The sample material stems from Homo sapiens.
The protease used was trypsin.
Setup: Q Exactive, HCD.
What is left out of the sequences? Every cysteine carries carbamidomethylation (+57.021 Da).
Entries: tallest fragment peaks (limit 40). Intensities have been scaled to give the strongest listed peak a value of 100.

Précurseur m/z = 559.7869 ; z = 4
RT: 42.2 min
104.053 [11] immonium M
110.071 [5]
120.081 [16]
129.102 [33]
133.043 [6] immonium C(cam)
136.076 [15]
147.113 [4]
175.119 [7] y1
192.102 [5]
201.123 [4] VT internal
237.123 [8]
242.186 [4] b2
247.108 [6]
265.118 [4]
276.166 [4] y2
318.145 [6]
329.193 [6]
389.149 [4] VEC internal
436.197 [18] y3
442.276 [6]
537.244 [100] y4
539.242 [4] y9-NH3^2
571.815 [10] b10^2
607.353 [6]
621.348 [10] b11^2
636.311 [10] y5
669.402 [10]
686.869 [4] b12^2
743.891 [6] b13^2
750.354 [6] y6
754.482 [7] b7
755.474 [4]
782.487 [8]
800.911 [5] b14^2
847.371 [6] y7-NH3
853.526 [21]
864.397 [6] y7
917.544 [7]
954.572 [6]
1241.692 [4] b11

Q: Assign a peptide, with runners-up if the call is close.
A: LKDGKLVVECVMNNVTCTR
How sure: 98%
Probably co-isolated: YTALNLIGPR [z=2] - 265.118 (b2), 329.193 (y3), 442.276 (y4), 669.402 (y6), 782.487 (y7), 853.526 (y8), 954.572 (y9)